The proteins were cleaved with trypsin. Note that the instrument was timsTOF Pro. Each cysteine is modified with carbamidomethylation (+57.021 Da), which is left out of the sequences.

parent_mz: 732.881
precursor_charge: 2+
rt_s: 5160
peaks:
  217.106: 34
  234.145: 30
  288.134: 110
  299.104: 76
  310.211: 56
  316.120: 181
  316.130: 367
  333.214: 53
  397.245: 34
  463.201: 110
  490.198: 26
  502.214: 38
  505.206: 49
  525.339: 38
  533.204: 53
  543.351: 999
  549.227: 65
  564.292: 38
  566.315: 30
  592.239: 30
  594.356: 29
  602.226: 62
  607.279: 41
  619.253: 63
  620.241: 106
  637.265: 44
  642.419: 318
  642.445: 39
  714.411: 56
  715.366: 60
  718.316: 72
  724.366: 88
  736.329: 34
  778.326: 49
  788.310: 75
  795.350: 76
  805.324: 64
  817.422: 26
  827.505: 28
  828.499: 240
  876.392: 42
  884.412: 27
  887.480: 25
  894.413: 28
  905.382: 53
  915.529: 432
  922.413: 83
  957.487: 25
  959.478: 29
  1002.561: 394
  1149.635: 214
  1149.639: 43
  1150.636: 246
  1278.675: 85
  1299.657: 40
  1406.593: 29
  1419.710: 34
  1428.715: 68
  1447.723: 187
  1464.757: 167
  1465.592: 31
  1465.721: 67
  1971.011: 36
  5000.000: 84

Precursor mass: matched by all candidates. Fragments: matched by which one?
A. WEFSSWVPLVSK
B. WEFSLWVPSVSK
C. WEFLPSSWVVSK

WEFSSWVPLVSK (A).

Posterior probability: 99%
What each peak is: y2 (234.145); a2 (288.134); VPL internal (310.211); b2 (316.130); y3 (333.214); PLVS internal (397.245); b3 (463.201); y5-H2O (525.339); y5 (543.351); y10-H2O++ (566.315); b5-H2O (619.253); b5 (637.265); y6 (642.419); p-NH3++ (724.366); b6-H2O (805.324); y7 (828.499); a7 (894.413); y8 (915.529); b7 (922.413); y9 (1002.561); y10 (1149.635); y10 iso1 (1150.636); y11 (1278.675); p (1464.757)